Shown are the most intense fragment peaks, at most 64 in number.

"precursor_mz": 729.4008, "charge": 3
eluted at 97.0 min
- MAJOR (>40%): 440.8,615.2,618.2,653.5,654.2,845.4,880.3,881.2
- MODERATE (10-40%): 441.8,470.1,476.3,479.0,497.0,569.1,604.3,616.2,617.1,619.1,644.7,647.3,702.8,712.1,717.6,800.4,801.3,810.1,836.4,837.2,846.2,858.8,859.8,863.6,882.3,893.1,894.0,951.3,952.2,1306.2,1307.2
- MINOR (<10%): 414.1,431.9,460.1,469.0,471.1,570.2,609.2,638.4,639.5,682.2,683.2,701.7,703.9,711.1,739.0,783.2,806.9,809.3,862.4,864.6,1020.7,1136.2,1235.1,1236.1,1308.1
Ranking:
1. EGFYPWIDQVAPTLVPLLK - 99%
Formula: C107H160N22O27 | Explained intensity: 60% | Bond coverage: 9 of 18 | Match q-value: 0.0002 | Precursor neutral mass: 2185.181 Da | Order not shown by the fragments: E1-Y4, P5-I7, D8-Q9, P16-K19
Explained peaks: y8++ 440.8; a4 469.0; y4 470.1; y4 iso1 471.1; y9++ 476.3; b4-H2O 479.0; b4 497.0; y5 569.1; y5 iso1 570.2; b10-H2O++ 609.2; b10++ 618.2; b11-H2O++ 644.7; y12++ 647.3; b11++ 654.2; y6 682.2; y7 783.2; b14-H2O++ 800.4; b14++ 809.3; y15++ 845.4; b15++ 858.8; y8-H2O 862.4; y8 880.3; y8 iso1 881.2; b7 893.1; y9 951.3; y9 iso1 952.2; b9 1136.2; b10 1235.1; b11 1306.2; b11 iso1 1307.2

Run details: The proteins were cleaved with trypsin. Fragmentation technique: CID. Fragment masses are of low resolution, good to about 0.5 m/z.